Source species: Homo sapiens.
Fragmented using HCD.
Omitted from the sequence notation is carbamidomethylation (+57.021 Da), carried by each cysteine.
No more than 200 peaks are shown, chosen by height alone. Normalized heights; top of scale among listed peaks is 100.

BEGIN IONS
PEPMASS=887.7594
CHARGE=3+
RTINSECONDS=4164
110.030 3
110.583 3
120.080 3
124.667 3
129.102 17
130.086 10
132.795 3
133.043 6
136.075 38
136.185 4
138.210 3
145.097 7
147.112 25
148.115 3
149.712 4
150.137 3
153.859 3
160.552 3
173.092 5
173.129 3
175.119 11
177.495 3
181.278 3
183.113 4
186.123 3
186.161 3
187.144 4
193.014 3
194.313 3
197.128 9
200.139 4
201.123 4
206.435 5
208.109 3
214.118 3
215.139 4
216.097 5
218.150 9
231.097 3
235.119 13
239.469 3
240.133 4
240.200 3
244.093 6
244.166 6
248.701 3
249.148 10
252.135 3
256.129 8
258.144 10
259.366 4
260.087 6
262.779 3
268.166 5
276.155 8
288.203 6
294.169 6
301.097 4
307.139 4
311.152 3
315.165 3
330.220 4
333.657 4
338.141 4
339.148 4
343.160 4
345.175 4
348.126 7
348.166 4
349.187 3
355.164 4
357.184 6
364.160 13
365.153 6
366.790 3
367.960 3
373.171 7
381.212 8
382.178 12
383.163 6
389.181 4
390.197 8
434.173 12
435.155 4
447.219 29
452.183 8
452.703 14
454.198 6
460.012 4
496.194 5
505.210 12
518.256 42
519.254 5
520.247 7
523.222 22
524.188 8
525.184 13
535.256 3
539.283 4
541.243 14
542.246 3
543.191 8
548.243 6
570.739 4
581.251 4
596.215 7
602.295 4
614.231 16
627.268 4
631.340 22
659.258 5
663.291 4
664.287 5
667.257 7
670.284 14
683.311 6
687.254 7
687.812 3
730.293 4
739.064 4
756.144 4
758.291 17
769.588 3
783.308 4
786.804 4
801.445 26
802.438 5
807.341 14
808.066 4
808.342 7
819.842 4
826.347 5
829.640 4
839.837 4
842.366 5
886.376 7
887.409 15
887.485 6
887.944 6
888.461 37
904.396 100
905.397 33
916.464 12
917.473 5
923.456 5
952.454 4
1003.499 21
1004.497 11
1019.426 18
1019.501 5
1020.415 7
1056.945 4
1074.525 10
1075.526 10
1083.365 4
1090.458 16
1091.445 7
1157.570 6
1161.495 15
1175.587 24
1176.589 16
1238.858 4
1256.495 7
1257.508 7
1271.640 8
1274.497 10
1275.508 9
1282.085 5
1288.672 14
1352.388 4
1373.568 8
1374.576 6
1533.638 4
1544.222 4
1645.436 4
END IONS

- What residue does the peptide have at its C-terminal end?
  That is lysine (K).

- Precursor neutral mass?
  Using (m/z − 1.00728) × 3, the mass is 2660.256 Da.

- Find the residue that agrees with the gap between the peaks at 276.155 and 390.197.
  The residue mass of asparagine (N) is 114.043, which matches the gap of 114.042.

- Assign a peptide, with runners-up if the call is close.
  VSSSSSGAYGGGYGGVLTASDGLLAGNEK
Probability correct: 99%
Alternative assignments: none

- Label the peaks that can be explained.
  y1-H2O = 129.10, y1-NH3 = 130.09, imm. Y = 136.08, y1 = 147.11, y1 M+1 = 148.12, internal GGV = 214.12, internal SGA = 216.10, b3-H2O = 256.13, y2-H2O = 258.14, internal SDG = 260.09, y2 = 276.16, b4-H2O = 343.16, y3-NH3 = 373.17, y3 = 390.20, y4 = 447.22, y5 = 518.26, y5 M+1 = 519.25, y6 = 631.34, b8 = 663.29, y8 = 801.45, y9 = 916.46, y9 M+1 = 917.47, y10 = 1003.50, y10 M+1 = 1004.50, y12-H2O = 1157.57, y12 = 1175.59, y12 M+1 = 1176.59, y13-NH3 = 1271.64, y13 = 1288.67

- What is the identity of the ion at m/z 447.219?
  The peak at m/z 447.219 belongs to y4, i.e. the last 4 residues (GNEK), charge 1+.

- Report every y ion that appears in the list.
  y1, y2, y3, y4, y5, y6, y8, y9, y10, y12 and y13.

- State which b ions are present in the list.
  b8.